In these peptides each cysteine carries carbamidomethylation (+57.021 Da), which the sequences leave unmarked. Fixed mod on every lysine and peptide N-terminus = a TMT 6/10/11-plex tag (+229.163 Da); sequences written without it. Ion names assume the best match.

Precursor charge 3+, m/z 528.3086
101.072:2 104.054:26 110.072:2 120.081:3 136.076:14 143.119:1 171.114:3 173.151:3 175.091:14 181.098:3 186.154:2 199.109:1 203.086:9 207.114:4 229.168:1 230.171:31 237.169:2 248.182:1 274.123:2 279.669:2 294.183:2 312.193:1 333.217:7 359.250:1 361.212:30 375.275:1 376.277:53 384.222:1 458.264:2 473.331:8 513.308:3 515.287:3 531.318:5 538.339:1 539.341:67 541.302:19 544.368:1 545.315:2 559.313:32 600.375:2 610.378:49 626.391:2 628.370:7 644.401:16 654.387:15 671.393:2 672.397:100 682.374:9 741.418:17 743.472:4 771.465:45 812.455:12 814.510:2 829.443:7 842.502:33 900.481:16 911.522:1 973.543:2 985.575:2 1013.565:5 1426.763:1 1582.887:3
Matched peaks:
y1	376.277
y2	539.341
y3	610.378
y4	741.418
y5	812.455
y6	911.522
b1	361.212
b2	458.264
b3	559.313
b4	672.397
b5	771.465
b6	842.502
b7	973.543
y1-NH3	359.250
b3-H2O	541.302
b4-H2O	654.387
a1	333.217
a3	531.318
a4	644.401
a5	743.472
a6	814.510
int(VA-CO)	143.119
int(VA)	171.114
int(AM-CO)	175.091
int(PT-H2O)	181.098
int(PT)	199.109
int(AM)	203.086
int(AMA)	274.123
int(PTL-H2O)	294.183
int(PTL)	312.193
imm(M)	104.054
imm(Y)	136.076
tag ion	230.171
Candidate sequences: {"MPTLVAMAYK": "almost certain"}
PTMs: only the fixed ones
Elemental formula: C67[13C]8H125N13[15N]2O17S2
Calculated monoisotopic mass: 1581.9028 Da
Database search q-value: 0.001
Precursor neutral mass: 1581.904 Da
Stretches of unproven order: none

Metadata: Sample from Cupriavidus necator H16. Sample conditions: strain: H16; material: cells. Cleaved with trypsin. Instrument | Q Exactive. Where isotope peaks gave a fragment's charge, it was converted to its singly charged m/z.